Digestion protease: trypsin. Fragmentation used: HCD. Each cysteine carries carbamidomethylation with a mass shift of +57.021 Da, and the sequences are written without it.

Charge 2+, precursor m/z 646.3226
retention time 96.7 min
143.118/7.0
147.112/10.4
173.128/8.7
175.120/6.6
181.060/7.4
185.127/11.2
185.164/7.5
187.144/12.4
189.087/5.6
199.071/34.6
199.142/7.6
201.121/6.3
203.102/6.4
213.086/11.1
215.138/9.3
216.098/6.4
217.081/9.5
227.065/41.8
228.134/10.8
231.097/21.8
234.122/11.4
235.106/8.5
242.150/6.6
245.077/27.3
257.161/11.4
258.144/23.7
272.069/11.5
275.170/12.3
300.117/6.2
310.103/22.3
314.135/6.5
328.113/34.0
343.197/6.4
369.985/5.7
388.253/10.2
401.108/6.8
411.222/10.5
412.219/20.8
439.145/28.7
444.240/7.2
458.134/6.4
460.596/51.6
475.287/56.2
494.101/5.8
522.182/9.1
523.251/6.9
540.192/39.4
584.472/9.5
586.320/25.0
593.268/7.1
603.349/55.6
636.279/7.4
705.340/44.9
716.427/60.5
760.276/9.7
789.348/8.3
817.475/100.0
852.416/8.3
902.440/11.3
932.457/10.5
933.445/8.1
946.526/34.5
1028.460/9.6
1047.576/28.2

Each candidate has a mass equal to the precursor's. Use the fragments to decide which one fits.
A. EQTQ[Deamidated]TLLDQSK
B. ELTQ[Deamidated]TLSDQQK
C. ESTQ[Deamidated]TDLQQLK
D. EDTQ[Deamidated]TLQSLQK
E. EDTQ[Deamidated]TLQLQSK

The answer is D. How many b and y ions match? 1 for A, 2 for B, 3 for C, 10 for D and 8 for E.

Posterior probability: 0.99
Matched peaks: 147.112: y1, 173.128: internal SL-CO, 187.144: internal TL-CO, 201.121: internal SL, 203.102: internal TQ[Deamidated]-CO, 213.086: internal TQ[Deamidated]-H2O, 215.138: internal TL, 216.098: internal QS, 217.081: a2, 227.065: b2-H2O, 231.097: internal TQ[Deamidated], 242.150: internal LQ, 245.077: b2, 257.161: y2-H2O, 258.144: y2-NH3, 275.170: y2, 328.113: b3-H2O, 343.197: internal TLQ, 388.253: y3, 458.134: b4-NH3, 475.287: y4, 586.320: y5-NH3, 603.349: y5, 716.427: y6, 817.475: y7, 946.526: y8, 1047.576: y9